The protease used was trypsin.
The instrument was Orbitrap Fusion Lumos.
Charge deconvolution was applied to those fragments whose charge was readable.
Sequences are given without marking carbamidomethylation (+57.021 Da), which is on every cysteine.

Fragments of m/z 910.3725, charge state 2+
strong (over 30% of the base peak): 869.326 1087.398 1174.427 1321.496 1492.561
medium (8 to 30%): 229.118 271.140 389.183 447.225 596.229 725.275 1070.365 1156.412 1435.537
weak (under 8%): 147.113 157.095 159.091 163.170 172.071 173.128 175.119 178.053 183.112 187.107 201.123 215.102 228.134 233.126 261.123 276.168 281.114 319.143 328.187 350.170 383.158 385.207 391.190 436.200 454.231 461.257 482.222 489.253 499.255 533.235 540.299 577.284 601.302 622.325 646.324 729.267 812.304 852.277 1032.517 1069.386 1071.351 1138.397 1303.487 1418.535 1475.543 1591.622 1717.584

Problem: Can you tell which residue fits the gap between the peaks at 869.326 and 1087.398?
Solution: Gap 218.072: tryptophan (W) with dioxidation, residue mass 218.069.

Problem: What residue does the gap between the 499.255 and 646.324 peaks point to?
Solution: Gap: 147.069 | Match: phenylalanine (F) | Residue mass: 147.068

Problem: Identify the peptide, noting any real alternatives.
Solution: LDVGNFSW[Dioxidation]GSECCTR
Confidence in the match: strong, 90%
Other contenders: none

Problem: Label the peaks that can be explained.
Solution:
| m/z | ion |
|---|---|
| 1174.427 | y9 |
| 1321.496 | y10 |
| 1492.561 | y12 |
| 869.326 | y7 |
| 1087.398 | y8 |
| 1435.537 | y11 |
| 1070.365 | y8-NH3 |
| 596.229 | y4 |
| 229.118 | b2 |
| 1156.412 | y9-H2O |
| 725.275 | y5 |
| 271.140 | internal VGN |
| 812.304 | y6 |
| 436.200 | y3 |
| 175.119 | y1 |
| 482.222 | b5-NH3 |
| 201.123 | a2 |
| 1591.622 | y13 |
| 1475.543 | y12-NH3 |
| 187.107 | internal DV-CO |
| 646.324 | b6 |
| 276.168 | y2 |
| 319.143 | internal GNF |
| 1303.487 | y10-H2O |
| 172.071 | internal GN |
| 328.187 | b3 |
| 1418.535 | y11-NH3 |
| 215.102 | internal DV |
| 1069.386 | y8-H2O |
| 499.255 | b5 |
| 385.207 | b4 |
| 159.091 | Imm-W |